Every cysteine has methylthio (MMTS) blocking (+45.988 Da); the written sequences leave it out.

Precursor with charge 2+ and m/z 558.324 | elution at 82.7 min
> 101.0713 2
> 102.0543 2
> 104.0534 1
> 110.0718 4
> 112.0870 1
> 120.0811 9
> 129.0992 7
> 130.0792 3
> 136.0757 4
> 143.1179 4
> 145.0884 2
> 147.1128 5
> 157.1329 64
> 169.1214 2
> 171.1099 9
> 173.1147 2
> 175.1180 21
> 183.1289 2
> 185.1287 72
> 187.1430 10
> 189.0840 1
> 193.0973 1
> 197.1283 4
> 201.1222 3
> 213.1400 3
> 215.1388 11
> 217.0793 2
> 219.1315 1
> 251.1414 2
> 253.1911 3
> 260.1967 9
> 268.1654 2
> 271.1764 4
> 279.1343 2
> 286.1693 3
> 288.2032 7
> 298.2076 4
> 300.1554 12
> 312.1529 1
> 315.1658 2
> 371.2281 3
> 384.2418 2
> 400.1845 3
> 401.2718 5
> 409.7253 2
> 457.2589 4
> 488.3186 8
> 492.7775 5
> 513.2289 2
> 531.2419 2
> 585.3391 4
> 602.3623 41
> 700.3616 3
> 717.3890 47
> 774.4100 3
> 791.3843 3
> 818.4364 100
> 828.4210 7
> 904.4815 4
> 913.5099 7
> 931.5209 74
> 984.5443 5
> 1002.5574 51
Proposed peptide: IALTDNSLIR
Chance of being right: 0.99
Mods: none; Formula: C48H86N14O16; Monoisotopic mass: 1114.6346 Da; Share of listed intensity explained: 79%; Bonds covered: 8 of 9; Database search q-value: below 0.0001; Protein match: Large ribosomal subunit protein uL30 (RPL7, Q5ZJ56); Taxon: Gallus gallus
Fragment annotation:
112.09 → imm R-NH3
157.13 → a2
175.12 → y1
185.13 → b2
187.14 → internal LT-CO
197.13 → internal LT-H2O
201.12 → internal SL
215.14 → internal LT
271.18 → y2-NH3
288.20 → y2
315.17 → internal NSL
409.73 → y7 2+
457.26 → y8-H2O 2+
488.32 → y4
492.78 → y9-H2O 2+
585.34 → y5-NH3
602.36 → y5
700.36 → y6-NH3
717.39 → y6
818.44 → y7
913.51 → y8-H2O
931.52 → y8
984.54 → y9-H2O
1002.56 → y9

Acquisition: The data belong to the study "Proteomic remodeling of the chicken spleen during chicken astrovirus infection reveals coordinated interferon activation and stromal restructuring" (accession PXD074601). Sample from Gallus gallus. Recorded for this sample: strain: specific-pathogen-free White Leghorn; material: spleen; time: 4 days post-infection. The proteins were cleaved with trypsin. The instrument used was Q Exactive.